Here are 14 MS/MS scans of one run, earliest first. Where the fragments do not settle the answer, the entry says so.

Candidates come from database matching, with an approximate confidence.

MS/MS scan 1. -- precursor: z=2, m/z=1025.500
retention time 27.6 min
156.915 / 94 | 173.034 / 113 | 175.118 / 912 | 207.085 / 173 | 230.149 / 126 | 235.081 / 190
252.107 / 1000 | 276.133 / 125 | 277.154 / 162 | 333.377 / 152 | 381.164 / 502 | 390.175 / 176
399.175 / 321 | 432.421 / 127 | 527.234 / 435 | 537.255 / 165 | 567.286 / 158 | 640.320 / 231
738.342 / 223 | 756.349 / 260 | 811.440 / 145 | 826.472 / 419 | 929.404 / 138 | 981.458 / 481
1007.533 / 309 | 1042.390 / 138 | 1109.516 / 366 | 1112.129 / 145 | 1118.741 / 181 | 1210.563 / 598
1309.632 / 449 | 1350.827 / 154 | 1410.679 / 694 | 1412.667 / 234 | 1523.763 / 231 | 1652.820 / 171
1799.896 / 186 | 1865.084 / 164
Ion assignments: y1 +R (175.118); y5 (756.349); y7 +PQ (981.458); y9 +GA (1109.516); y10 +T (1210.563); y11 +V (1309.632); y12 +T (1410.679); y13 +L (1523.763); b2 +HN (252.107); b3 +F (399.175); b4 +Q (527.234); b5 +L (640.320); y4-NH3 (537.255); b2-NH3 (235.081); b3-H2O (381.164); int. FQ (276.133); int. NFQ (390.175)
Best hit: HNFQLTVTGAPQW(ox)HNQR - 0.70; HNFQLTVTGAPQWH(ox)NQR - 0.05; something unlisted - 0.25
The site of the modification is ambiguous.

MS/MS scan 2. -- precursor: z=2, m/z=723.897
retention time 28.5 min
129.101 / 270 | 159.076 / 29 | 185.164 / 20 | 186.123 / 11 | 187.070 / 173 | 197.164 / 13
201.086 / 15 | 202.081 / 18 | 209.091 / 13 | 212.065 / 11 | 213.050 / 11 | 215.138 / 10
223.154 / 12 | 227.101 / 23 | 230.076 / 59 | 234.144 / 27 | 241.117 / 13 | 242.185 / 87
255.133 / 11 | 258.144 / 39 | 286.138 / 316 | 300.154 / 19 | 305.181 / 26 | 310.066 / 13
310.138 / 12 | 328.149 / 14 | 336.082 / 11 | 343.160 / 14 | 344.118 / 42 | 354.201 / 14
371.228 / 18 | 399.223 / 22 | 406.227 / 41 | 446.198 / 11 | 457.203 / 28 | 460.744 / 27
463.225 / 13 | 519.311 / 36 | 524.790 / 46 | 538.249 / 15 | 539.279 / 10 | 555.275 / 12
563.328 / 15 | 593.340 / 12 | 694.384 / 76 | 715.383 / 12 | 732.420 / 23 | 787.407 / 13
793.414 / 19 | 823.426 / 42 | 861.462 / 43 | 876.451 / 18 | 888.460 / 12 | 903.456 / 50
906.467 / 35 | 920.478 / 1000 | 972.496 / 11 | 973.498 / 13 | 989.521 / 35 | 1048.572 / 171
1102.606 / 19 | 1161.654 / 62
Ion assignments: y4 (593.340); y5 +T (694.384); y6 +E (823.426); y7 +P (920.478); y7^2 (460.744); y8 +K (1048.572); y8^2 (524.790); y9 +L (1161.654); b2 +GE (187.070); b3 +V (286.138); b4 +L (399.223); y1-NH3 (186.123); y3-NH3 (463.225); y7-NH3 (903.456); a2 (159.076); a3 (258.144); a4 (371.228); p-NH3^2 (715.383); int. PE-H2O (209.091); int. TI (215.138); int. PE (227.101); int. LK (242.185); int. PET-H2O (310.138); int. PET (328.149); int. PETIN (555.275)
Best hit: GEVLKPETINYR(me2) - 0.90

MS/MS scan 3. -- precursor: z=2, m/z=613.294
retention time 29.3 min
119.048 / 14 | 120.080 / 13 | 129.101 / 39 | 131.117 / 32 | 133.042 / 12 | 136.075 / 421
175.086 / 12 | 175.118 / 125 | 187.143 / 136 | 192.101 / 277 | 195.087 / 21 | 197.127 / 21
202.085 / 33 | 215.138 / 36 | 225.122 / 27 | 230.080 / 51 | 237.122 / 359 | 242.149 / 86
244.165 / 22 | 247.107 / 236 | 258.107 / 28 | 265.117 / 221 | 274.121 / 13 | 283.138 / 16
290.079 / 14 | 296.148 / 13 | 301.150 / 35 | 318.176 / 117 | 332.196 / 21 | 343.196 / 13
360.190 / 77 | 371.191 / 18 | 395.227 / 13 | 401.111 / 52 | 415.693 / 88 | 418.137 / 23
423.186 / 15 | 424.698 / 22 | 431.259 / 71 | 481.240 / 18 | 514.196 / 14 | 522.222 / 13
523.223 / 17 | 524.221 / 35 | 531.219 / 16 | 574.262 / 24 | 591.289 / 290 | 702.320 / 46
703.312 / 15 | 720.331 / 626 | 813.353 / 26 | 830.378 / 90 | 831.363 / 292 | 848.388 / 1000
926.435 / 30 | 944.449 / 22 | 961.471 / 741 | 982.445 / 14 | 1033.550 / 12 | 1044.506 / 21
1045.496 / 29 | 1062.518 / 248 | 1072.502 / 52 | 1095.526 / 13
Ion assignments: y1 +R (175.118); y2 +E(me) (318.176); y3 +I (431.259); y4 +C(cam) (591.289); y4^2 (296.148); y5 +E (720.331); y6 +Q (848.388); y6^2 (424.698); y7 +I (961.471); y7^2 (481.240); y8 +T (1062.518); b2 +YT (265.117); y2-NH3 (301.150); y4-NH3 (574.262); y5-H2O (702.320); y6-H2O (830.378); y6-NH3 (831.363); y6-H2O^2 (415.693); y7-NH3 (944.449); y8-H2O (1044.506); y8-NH3 (1045.496); b2-H2O (247.107); b3-H2O (360.190); a2 (237.122); int. TI-CO (187.143); int. TI-H2O (197.127); int. TI (215.138); int. IQ (242.149); int. QE (258.107); int. C(cam)I (274.121); int. EC(cam) (290.079); int. TIQ (343.196); int. IQE (371.191); int. QEC(cam) (418.137); int. IQEC(cam) (531.219); Imm-C(cam) (133.042); Imm-Y (136.075)
Best hit: YTIQEC(cam)IE(me)R - 0.90

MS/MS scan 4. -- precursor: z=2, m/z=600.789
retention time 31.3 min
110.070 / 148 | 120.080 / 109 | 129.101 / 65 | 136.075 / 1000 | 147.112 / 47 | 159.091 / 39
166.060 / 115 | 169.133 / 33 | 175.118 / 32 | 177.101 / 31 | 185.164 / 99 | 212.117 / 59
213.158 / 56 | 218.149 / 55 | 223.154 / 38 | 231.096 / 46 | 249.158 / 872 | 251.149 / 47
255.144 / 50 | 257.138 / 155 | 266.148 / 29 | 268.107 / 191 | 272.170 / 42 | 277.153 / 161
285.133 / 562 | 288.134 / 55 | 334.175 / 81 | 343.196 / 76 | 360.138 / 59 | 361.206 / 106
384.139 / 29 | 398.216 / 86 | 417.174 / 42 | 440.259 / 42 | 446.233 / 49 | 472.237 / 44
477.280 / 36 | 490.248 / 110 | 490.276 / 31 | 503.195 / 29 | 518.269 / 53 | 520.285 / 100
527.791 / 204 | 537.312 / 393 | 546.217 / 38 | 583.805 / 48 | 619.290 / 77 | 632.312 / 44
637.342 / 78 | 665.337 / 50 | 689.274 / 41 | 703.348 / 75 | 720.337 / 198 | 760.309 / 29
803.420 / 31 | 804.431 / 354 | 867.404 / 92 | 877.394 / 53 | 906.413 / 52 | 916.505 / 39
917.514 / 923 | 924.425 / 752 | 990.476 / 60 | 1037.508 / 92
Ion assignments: y1 +K (147.112); y2 +A (218.149); y3 +E(me) (361.206); y4 +E (490.248); y5 +E (619.290); y6 +T (720.337); y7 +F (867.404); y8 +G (924.425); y9 +L (1037.508); b2 +YL (277.153); b3 +G (334.175); y1-H2O (129.101); y3-H2O (343.196); y4-H2O (472.237); y8-H2O (906.413); a2 (249.158); int. TE (231.096); int. TEE (360.138); int. TEEE(me) (503.195); Imm-F (120.080); Imm-Y (136.075)
Best hit: YLGFTEEE(me)AK - 0.90

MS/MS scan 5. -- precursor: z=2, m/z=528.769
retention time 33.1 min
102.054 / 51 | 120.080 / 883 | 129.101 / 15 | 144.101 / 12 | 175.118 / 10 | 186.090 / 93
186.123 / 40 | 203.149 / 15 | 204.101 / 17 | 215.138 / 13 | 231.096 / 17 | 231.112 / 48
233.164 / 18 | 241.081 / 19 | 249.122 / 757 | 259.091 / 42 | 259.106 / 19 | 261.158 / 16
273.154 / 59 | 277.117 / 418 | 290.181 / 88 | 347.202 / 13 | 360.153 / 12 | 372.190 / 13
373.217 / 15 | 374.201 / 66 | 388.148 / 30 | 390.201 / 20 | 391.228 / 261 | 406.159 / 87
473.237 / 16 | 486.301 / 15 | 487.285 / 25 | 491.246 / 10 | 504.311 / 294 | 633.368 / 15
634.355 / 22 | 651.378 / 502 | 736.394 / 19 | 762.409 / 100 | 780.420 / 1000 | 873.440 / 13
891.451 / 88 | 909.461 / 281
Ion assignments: y1 +R(me2) (203.149); y2 +S (290.181); y3 +T (391.228); y4 +L (504.311); y5 +F (651.378); y6 +E (780.420); y7 +E (909.461); b2 +FE (277.117); b3 +E (406.159); y1-NH3 (186.123); y2-NH3 (273.154); y3-H2O (373.217); y3-NH3 (374.201); y4-H2O (486.301); y4-NH3 (487.285); y5-H2O (633.368); y5-NH3 (634.355); y6-H2O (762.409); y7-H2O (891.451); b2-H2O (259.106); b3-H2O (388.148); a2 (249.122); int. LT (215.138); int. EE-CO (231.096); int. FL-CO (233.164); int. EE-H2O (241.081); int. EE (259.091); int. FL (261.158); int. EFL-H2O (372.190); int. EFL (390.201); int. EFLT (491.246); Imm-E (102.054); Imm-F (120.080)
Best hit: FEEFLTSR(me2) - 0.90

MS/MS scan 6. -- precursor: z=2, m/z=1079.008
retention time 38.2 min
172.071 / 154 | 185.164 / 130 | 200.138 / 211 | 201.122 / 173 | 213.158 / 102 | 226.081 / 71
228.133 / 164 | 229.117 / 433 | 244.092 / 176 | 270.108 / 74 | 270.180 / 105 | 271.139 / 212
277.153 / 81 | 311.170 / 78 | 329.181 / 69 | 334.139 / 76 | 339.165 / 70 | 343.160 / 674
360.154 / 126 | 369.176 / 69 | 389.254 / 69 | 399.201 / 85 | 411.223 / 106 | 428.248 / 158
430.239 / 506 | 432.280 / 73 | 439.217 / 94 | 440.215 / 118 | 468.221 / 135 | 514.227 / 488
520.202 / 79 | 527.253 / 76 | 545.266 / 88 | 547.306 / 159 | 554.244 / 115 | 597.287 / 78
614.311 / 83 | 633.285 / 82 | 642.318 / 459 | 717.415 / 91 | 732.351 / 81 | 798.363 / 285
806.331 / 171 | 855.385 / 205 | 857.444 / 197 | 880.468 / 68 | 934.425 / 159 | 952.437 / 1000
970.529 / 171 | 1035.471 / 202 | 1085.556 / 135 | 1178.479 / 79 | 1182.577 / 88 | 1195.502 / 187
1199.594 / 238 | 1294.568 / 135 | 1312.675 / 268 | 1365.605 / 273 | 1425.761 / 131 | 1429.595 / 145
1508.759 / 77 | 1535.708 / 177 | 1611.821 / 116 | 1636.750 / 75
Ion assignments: y3 +YEK (439.217); y4 +D (554.244); y6 +PF (798.363); y7 +G (855.385); y8 +P (952.437); y12 (1429.595); b2 +VE (229.117); b3 +N (343.160); b6 +ITG (614.311); y8-H2O (934.425); y9-CH4SO (1035.471); y10-CH4SO (1195.502); y11-CH4SO (1294.568); y12-CH4SO (1365.605); y14-CH4SO (1535.708); y15-CH4SO (1636.750); b6-NH3 (597.287); b9-NH3 (880.468); a2 (201.122); int. NIT-H2O (311.170); int. NIT (329.181); int. PFD (360.154); int. PGPF (399.201); int. PGPFD (514.227)
Best hit: VENITGIAVC(cam)M(ox)PGPFDYEK via the M+1 peak - 0.90

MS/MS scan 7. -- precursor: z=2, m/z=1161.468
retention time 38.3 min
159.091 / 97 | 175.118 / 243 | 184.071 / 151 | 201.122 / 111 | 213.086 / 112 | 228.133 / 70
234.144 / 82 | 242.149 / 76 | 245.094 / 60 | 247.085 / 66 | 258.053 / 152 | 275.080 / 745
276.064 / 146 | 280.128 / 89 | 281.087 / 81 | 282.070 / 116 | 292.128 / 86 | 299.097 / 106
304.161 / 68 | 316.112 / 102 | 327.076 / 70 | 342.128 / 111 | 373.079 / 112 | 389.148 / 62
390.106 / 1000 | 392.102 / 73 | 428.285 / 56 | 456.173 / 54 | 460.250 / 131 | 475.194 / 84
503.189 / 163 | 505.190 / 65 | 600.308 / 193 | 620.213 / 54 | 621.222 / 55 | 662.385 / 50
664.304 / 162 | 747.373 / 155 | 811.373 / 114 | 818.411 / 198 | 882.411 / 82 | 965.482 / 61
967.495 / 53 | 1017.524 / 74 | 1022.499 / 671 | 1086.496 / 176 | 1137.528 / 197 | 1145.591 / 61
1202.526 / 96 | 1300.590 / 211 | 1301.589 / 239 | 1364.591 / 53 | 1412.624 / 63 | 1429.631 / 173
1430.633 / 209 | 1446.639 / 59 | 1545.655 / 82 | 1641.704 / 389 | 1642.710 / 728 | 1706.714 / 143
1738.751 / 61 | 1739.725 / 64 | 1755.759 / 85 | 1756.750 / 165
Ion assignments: y1 +R (175.118); y2 +E (304.161); y4 +GV (460.250); y6 +GM(ox) (664.304); y7 +F (811.373); y8 +A (882.411); y10 +GF (1086.496); y12 +YN(deam) (1364.591); b2 +NC(cam) (275.080); b3 +D (390.106); b4 +I (503.189); y6-CH4SO (600.308); y7-CH4SO (747.373); y8-CH4SO (818.411); y9-CH4SO (965.482); y10-CH4SO (1022.499); y11-CH4SO (1137.528); y12-CH4SO (1300.590); y13-CH4SO (1429.631); y15-CH4SO (1641.704); y16-CH4SO (1755.759); b2-NH3 (258.053); b3-NH3 (373.079); a2 (247.085); a4 (475.194); int. PDE (342.128); int. C(cam)DI (389.148); int. NPDE (456.173); int. PDEY (505.190); int. PDEYN(deam) (620.213); y12-CH4SO isotope (1301.589); y13-CH4SO isotope (1430.633); y15-CH4SO isotope (1642.710); y16-CH4SO isotope (1756.750)
Best hit: NC(cam)DINPDEYN(deam)GFAFGM(ox)GVER - 0.90

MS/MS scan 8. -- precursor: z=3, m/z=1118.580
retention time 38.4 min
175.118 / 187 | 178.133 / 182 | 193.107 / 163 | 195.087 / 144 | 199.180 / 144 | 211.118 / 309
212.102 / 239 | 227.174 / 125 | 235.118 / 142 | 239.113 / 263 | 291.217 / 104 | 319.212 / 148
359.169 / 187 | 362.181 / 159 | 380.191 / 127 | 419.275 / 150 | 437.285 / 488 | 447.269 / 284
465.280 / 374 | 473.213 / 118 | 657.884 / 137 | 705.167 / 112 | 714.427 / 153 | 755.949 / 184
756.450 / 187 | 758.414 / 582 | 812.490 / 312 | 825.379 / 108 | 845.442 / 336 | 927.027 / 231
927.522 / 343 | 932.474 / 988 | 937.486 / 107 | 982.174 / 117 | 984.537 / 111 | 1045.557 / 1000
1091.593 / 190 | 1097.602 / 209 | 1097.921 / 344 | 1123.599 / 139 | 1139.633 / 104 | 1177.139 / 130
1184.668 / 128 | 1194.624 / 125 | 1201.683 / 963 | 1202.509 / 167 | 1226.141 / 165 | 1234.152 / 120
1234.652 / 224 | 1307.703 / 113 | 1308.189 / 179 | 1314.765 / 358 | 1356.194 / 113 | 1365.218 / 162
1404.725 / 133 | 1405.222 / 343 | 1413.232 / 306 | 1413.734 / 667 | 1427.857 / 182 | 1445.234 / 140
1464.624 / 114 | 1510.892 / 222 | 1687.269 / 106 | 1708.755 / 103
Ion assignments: y1 +R (175.118); y7 (758.414); y8 +S (845.442); y9 +S (932.474); y10 +L (1045.557); y11 +K(me2) (1201.683); y12 +I (1314.765); y12^2 (657.884); y13 +L (1427.857); y13^2 (714.427); y20^2 (1123.599); y26^2 (1445.234); b2 +II (227.174); b4 +TH (465.280); b8 (937.486); y3-NH3 (359.169); y14-CH4SO (1510.892); y26-CH4SO^2 (1413.232); b4-H2O (447.269); b15-NH3^2 (825.379); a2 (199.180); a4 (437.285); int. TH-CO (211.118); int. PN (212.102); int. HP (235.118); int. TH (239.113); int. PNFN (473.213); y26-CH4SO^2 isotope (1413.734)
Best hit: IITHPNFNGNTLDNDIM(ox)LIK(me2)LSSPATLNSR - 0.40; something unlisted - 0.60

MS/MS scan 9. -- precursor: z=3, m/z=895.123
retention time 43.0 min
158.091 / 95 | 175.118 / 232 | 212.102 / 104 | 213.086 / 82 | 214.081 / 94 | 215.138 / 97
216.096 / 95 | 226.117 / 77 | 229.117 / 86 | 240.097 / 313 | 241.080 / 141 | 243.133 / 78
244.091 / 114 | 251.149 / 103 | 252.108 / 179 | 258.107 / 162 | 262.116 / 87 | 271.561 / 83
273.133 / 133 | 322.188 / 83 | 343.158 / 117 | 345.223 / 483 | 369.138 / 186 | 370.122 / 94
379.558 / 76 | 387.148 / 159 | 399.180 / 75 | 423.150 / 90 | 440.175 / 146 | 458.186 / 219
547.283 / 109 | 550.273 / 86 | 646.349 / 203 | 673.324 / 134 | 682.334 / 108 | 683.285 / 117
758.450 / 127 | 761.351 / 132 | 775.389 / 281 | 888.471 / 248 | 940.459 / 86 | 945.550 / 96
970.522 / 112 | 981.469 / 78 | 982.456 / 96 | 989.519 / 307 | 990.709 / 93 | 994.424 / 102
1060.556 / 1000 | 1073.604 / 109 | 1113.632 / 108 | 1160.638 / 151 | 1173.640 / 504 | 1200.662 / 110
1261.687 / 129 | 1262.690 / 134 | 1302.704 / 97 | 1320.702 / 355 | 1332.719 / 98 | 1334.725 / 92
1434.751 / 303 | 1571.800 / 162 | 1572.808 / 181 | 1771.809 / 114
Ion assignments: y1 +R (175.118); y3 +AV (345.223); y5 +SD (547.283); y6 +V (646.349); y7 +E (775.389); y8 +L (888.471); y9 +T (989.519); y10 +A (1060.556); y11 +I (1173.640); y12 +F (1320.702); y13 +N (1434.751); y14 +H (1571.800); b2 +(ac)-TN (258.107); b3 +E (387.148); b4 +A (458.186); b12^2 (682.334); y1-NH3 (158.091); y12-H2O (1302.704); b2-H2O (240.097); b2-NH3 (241.080); b3-H2O (369.138); b3-NH3 (370.122); b4-H2O (440.175); b7-NH3^2 (399.180); b12-H2O^2 (673.324); int. TL (215.138); int. NE-CO (216.096); int. ID (229.117); int. LE (243.133); int. NE (244.091); int. IH (251.149); int. HN (252.108); int. NF (262.116); int. AIH (322.188); y14 isotope (1572.808)
Best hit: (ac)-TNEAIDKNAIHNFIATLEVSDAVR - 0.85; something unlisted - 0.15

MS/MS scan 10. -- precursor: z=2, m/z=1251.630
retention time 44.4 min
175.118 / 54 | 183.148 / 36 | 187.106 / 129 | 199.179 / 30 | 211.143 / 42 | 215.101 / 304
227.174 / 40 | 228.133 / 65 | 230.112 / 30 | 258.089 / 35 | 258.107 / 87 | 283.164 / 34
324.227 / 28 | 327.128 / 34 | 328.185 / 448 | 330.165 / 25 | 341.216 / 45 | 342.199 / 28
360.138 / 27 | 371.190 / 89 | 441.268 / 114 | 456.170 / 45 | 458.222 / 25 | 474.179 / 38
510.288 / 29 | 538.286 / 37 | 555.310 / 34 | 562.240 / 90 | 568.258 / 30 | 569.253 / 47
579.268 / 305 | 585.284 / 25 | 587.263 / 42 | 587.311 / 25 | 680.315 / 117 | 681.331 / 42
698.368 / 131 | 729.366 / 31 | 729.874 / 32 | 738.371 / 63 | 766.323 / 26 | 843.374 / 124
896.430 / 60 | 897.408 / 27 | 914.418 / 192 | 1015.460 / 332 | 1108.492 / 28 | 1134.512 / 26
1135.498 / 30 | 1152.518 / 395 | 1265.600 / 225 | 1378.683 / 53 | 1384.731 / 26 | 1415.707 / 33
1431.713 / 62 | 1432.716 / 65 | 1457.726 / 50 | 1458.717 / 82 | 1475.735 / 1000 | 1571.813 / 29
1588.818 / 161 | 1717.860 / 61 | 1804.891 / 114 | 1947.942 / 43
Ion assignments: y1 +R (175.118); y4 +PC(cam)F (579.268); y5 +T (680.315); y6 +Y (843.374); y7 +A (914.418); y8 +T (1015.460); y9 +H (1152.518); y10 +L (1265.600); y11 +I (1378.683); y12 +P (1475.735); y12^2 (738.371); y13 +L (1588.818); y14 +E (1717.860); y15 +S (1804.891); y16 +E(me) (1947.942); b2 +DV (215.101); b3 +I (328.185); b4 +L (441.268); b5 +N (555.310); b6 +E(me) (698.368); y4-NH3 (562.240); y9-H2O (1134.512); y9-NH3 (1135.498); y11-NH3^2 (681.331); y12-H2O (1457.726); y12-NH3 (1458.717); y12-H2O^2 (729.366); b5-NH3 (538.286); b8-H2O (896.430); b8-NH3 (897.408); b14-NH3 (1571.813); a2 (187.106); int. LP-CO (183.148); int. IL-CO (199.179); int. LP (211.143); int. IL (227.174); int. LN (228.133); int. NE(me)-CO (230.112); int. PC(cam) (258.089); int. NE(me) (258.107); int. LPI (324.227); int. SEL (330.165); int. ILN (341.216); int. E(me)SE (360.138); int. LNE(me) (371.190); int. LNE(me)S (458.222); int. NE(me)SE (474.179); y12-H2O^2 isotope (729.874)
Best hit: DVILNE(me)SELPILHTAYTPC(cam)FR - 0.90

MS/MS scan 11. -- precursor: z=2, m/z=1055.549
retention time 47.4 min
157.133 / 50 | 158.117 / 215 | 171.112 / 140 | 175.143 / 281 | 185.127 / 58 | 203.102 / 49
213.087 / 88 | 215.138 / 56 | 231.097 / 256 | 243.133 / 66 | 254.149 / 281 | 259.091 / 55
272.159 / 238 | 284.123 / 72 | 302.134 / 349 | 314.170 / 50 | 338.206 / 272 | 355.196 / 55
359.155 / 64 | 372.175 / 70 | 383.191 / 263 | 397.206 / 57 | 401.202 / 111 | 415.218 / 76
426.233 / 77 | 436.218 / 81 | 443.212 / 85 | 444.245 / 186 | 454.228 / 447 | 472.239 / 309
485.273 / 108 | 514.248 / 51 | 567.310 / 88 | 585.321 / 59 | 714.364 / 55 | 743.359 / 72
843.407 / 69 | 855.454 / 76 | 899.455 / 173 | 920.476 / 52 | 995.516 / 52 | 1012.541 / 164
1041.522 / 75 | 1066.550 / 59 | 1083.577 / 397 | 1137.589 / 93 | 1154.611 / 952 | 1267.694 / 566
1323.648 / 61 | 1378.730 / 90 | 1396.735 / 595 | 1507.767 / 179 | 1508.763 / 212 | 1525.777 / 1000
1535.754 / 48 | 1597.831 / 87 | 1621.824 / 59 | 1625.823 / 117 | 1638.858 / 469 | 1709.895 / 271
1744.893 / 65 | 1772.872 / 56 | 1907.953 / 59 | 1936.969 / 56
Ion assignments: none made
Best hit: no confident match

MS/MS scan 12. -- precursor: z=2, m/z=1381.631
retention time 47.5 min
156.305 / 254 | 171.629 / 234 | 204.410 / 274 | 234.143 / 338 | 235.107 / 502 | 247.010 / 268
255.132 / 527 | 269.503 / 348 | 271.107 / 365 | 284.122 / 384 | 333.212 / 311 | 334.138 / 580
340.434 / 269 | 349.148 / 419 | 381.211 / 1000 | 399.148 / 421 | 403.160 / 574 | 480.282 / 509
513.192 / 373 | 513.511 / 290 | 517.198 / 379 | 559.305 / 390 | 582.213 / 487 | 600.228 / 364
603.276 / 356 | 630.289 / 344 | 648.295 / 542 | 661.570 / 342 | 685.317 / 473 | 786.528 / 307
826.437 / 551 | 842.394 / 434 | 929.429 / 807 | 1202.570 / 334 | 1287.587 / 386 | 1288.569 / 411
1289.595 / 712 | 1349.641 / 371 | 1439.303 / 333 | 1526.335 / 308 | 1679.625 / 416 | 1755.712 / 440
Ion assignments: y2 +SK (234.143); y3 +F (381.211); y4 +V (480.282); y7 +GSW(diox) (842.394); y8 +S (929.429); y11 +SSV (1202.570); y12 +S (1289.595); b3 +DAF (334.138); b6 +SNL (648.295); b4-H2O (403.160); b5-H2O (517.198); b6-H2O (630.289); int. PAD (284.122); int. FSN (349.148); int. PADD (399.148); int. PADDN (513.192); int. PADDNS (600.228)
Best hit: DAFSNLPADDNSLISSSVSGSW(diox)VFSK - 0.40; something unlisted - 0.60

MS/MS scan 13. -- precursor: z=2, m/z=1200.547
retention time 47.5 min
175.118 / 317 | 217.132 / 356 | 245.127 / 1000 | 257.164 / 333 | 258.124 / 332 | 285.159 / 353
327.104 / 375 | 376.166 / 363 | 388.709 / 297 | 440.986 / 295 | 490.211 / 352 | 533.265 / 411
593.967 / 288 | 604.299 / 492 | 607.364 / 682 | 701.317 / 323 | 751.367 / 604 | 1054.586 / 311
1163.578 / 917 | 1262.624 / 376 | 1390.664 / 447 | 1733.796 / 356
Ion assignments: y1 +R (175.118); y5 (533.265); y6 +A (604.299); y7 +F (751.367); y11 (1163.578); y12 +V (1262.624); b2 +(+26)-FA (245.127); b3 +M (376.166); b4 +N (490.211); y17-CH4SO (1733.796); a2 (217.132)
Best hit: (+26)-FAMNLTDDGM(ox)VGQQVFAGEATR - 0.40; something unlisted - 0.60

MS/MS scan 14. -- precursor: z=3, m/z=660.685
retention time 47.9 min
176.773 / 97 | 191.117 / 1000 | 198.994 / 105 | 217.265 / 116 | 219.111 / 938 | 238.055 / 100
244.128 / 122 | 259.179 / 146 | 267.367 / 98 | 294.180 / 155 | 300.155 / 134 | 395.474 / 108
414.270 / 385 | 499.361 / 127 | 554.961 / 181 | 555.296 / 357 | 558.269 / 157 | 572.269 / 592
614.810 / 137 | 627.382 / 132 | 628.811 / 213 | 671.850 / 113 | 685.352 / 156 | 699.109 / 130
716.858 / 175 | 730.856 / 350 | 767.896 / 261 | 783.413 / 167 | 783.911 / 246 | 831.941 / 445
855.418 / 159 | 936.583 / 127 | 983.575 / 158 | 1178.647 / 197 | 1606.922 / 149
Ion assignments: y2 +FK (294.180); y7 (855.418); y10 +PIL (1178.647); y15^2 (783.413); y16^2 +P (831.941); y16^3 (554.961); b2 +AF (219.111); a2 (191.117); y16^3 isotope (555.296); y15^2 isotope (783.911)
Best hit: AFVPGGSSVPILPAELIFK with a calcium ion in place of two protons (+37.947 Da) (unlocalised) - 0.40; something unlisted - 0.60

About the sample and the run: The sample was prepared from Flavobacterium johnsoniae UW101. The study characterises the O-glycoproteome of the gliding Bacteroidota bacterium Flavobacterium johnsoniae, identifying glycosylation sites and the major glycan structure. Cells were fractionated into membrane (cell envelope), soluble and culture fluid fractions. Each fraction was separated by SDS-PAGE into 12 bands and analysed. Sample conditions: strain: UW101; material: soluble fraction; extract: SDS-PAGE gel bands, trypsin digest. Protein digestion was performed with trypsin. Tandem mass spectra were obtained on Orbitrap Fusion Lumos.